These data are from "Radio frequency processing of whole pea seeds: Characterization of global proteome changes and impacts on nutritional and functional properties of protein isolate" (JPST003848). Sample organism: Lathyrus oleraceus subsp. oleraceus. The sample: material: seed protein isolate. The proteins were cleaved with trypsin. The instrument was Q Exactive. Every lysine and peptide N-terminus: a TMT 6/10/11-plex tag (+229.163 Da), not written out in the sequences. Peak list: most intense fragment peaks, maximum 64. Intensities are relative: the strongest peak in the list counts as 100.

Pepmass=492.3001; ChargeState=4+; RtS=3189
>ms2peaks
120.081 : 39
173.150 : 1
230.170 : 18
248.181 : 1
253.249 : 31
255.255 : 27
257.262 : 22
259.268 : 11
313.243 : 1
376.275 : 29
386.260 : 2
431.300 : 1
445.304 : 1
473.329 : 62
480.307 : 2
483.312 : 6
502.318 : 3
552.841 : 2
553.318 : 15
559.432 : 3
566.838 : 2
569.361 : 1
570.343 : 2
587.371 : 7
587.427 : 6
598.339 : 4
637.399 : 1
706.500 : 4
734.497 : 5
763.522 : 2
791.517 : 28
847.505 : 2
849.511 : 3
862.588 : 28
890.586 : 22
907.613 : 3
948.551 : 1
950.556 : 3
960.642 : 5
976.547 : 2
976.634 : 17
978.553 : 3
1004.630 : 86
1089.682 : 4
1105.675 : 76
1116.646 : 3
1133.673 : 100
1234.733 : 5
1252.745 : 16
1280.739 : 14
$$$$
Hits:
* KFGVNEFVNPK - 99%
Modified residues: only the fixed ones
Molecular formula: C84[13C]12H151N18[15N]3O22
Monoisotopic mass: 1965.1656 Da
Matched intensity: 78%
Precursor neutral mass: 1965.171 Da
Fragment matches:
376.275  y1
473.329  y2
587.371  y3
587.427  b1
734.497  b2
791.517  b3
890.586  b4
1004.630  b5
1133.673  b6
1280.739  b7
569.361  y3-H2O
570.343  y3-NH3
1116.646  b6-NH3
559.432  a1
706.500  a2
763.522  a3
862.588  a4
976.634  a5
1105.675  a6
1252.745  a7
120.081  imm. F
230.170  tag ion